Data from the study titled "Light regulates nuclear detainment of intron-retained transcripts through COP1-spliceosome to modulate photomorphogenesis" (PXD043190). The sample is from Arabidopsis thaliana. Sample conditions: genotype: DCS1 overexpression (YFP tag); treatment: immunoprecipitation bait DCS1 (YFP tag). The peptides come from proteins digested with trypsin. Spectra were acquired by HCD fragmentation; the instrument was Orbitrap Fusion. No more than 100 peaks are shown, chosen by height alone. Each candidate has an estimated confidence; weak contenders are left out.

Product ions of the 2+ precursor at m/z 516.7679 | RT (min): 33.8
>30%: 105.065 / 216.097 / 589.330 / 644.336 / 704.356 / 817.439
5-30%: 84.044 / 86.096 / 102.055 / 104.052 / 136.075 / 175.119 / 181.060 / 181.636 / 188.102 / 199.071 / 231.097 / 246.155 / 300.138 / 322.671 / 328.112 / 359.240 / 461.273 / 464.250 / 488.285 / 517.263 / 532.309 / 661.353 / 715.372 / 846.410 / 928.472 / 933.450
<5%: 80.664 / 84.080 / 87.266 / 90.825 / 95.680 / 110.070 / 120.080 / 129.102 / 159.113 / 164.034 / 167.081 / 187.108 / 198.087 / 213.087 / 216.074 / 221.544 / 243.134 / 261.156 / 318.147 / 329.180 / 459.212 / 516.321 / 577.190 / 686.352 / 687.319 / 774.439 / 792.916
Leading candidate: SQIDTEIAR - high, 99%
PTMs: none | Elemental formula: C42H73N13O17 | Calculated mass: 1031.5247 Da | Explained intensity: 62% | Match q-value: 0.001
Identified fragments: 84.04 (immonium E-H2O) | 86.10 (immonium L/I) | 102.06 (immonium E) | 175.12 (y1) | 188.10 (a2) | 198.09 (b2-H2O) | 199.07 (b2-NH3) | 213.09 (TE-H2O internal) | 216.10 (b2) | 231.10 (TE internal) | 243.13 (EI internal) | 246.16 (y2) | 329.18 (b3) | 359.24 (y3) | 464.25 (y8-H2O(2+)) | 488.29 (y4) | 589.33 (y5) | 686.35 (y6-H2O) | 704.36 (y6) | 817.44 (y7) | 928.47 (y8-NH3)